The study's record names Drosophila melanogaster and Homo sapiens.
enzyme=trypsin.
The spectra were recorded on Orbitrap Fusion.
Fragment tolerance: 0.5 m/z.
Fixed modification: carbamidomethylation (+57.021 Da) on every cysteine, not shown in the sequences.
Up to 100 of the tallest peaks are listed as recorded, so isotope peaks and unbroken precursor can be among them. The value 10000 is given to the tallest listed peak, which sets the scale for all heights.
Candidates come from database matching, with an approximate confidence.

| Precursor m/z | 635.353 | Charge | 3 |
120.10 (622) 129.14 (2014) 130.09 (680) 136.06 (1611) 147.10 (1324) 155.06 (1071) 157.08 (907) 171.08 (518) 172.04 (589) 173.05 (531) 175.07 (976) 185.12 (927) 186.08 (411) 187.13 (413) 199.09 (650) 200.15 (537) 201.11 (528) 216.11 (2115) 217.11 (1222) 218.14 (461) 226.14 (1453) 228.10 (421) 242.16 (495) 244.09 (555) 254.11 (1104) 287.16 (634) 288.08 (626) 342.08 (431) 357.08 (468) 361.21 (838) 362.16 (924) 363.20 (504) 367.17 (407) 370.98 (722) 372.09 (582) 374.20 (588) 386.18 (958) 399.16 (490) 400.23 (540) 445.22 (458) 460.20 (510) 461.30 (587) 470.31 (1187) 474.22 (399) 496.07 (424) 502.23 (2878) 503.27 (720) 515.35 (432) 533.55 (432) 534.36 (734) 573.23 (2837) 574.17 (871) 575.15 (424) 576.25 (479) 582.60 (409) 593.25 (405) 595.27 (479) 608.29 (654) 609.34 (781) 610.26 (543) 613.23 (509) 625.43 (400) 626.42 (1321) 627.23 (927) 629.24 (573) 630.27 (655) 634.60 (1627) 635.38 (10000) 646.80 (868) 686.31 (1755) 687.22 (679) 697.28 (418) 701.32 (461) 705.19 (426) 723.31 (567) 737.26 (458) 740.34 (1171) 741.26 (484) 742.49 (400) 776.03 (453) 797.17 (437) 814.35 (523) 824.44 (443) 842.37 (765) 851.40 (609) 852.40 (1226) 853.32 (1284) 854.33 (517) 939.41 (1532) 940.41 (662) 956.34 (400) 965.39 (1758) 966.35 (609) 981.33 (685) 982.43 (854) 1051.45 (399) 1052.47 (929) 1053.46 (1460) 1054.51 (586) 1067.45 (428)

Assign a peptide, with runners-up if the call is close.
KAQANNLPGAPGVIAGAAAGR (prob. 99%)

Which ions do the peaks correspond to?
y1 (175.07) | y4 (374.20) | y5 (445.22) | y6 (502.23) | y7 (573.23) | y8 (686.31) | y10 (842.37) | y11 (939.41) | y11++ (470.31) | y13 (1067.45) | y13++ (534.36) | y19++ (853.32) | b4 (399.16) | b7 (740.34) | b10 (965.39) | y1-H2O (157.08) | y4-NH3 (357.08) | b7-NH3 (723.31) | a2 (172.04) | y6 M+1 (503.27) | y7 M+1 (574.17) | y8 M+1 (687.22) | b7 M+1 (741.26) | y11 M+1 (940.41) | b10 M+1 (966.35)

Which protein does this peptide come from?
Hyrax (hyx, Q9VHI1, Drosophila melanogaster), residues 333 to 353.